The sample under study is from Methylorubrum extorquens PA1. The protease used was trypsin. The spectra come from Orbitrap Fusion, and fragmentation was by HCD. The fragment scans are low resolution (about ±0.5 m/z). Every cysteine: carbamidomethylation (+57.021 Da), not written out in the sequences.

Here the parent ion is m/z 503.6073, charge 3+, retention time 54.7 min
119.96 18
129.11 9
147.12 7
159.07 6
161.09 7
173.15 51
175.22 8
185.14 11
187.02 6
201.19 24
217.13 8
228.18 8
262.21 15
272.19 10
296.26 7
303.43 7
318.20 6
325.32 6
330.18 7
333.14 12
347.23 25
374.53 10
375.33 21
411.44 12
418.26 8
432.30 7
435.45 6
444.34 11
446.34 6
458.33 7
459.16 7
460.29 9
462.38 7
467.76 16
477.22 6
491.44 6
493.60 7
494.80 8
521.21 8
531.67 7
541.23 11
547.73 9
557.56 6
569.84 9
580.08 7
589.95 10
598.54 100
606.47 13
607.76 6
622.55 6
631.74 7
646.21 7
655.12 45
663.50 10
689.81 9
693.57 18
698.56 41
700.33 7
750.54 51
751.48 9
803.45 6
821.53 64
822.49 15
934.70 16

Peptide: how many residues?
A total of 15 residues.

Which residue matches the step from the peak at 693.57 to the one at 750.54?
Observed 56.97, residue mass 57.02, matched to glycine (G).

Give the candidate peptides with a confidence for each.
ISIGGFIAGSDSTRK (confident)

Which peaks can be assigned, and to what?
y_1 (147.12), a_2 (173.15), b_2 (201.19), b_3-H2O (296.26), y_2 (303.43), y_6^2 (347.23), y_8^2 (411.44), y_9^2 (467.76), y_4 (491.44), y_10^2 (541.23), y_11^2 (569.84), y_12^2 (598.54), y_5 (606.47), y_13^2 (655.12), y_6 (693.57), y_14^2 (698.56), y_7 (750.54), y_7 isotope (751.48), y_8 (821.53), y_8 isotope (822.49), y_9 (934.70)

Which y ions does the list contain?
y1, y2, y4, y5, y6, y7, y8, y9, y10, y11, y12, y13 and y14.

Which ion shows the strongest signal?
Identity of m/z 598.54: y_12^2 - the last 12 residues (GGFIAGSDSTRK), charge 2+.